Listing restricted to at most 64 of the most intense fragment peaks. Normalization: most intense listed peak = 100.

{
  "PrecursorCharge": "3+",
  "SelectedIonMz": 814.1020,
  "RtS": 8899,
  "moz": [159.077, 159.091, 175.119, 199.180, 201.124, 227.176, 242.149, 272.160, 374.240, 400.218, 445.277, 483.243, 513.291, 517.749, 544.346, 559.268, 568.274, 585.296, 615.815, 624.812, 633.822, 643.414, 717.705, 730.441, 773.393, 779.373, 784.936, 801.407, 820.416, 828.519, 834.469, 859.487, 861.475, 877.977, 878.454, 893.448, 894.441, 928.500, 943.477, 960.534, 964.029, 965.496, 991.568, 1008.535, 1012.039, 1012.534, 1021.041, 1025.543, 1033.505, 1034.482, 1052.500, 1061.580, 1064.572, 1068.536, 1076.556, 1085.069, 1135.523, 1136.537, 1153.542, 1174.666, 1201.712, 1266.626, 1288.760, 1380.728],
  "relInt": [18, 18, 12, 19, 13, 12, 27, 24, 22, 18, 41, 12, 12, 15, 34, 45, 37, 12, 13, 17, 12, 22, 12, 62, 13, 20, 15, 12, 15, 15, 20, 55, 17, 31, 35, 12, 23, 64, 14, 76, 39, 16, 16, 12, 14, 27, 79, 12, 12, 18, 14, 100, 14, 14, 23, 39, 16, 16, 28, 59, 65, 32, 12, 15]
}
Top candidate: unassigned
Neutral mass: 2439.284 Da

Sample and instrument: The sample: material: cell lysate; treatment: vehicle (DMSO); time: 4 h. Proteolytic enzyme: trypsin. Mass spectrometer used: Orbitrap Fusion.